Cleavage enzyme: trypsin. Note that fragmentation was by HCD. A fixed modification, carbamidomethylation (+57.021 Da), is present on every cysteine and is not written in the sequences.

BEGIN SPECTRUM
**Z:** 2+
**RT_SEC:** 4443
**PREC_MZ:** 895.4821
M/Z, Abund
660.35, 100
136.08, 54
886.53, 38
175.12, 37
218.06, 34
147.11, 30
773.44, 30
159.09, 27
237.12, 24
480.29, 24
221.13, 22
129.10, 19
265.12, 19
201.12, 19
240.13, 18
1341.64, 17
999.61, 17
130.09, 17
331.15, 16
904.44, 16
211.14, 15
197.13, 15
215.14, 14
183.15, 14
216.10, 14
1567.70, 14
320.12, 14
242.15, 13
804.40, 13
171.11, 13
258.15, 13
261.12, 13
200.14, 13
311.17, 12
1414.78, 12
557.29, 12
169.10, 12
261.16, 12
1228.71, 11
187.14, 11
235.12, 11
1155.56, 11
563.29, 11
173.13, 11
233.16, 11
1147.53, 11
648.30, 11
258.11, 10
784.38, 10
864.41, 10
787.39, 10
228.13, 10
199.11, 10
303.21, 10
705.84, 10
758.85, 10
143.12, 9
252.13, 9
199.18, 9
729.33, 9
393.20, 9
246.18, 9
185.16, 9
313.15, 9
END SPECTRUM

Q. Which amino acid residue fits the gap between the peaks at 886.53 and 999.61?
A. A gap of 113.08 fits leucine or isoleucine (L/I), residue mass 113.08.

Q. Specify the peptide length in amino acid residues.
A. 16 residues long.

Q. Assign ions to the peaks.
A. {"y6+": 660.35, "y8+": 886.53, "y1+": 175.12, "y7+": 773.44, "y9+": 999.61, "b8+": 904.44, "internal FDG": 320.12, "y13+": 1414.78, "b2+": 261.16, "y11+": 1228.71, "y5+": 563.29, "a2+": 233.16}

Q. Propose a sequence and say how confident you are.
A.
* IFDGETQLLLPGIMSR | 0.99

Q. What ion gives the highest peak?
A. The peak at m/z 660.35 is y6+: the last 6 residues (PGIMSR), charge 1+.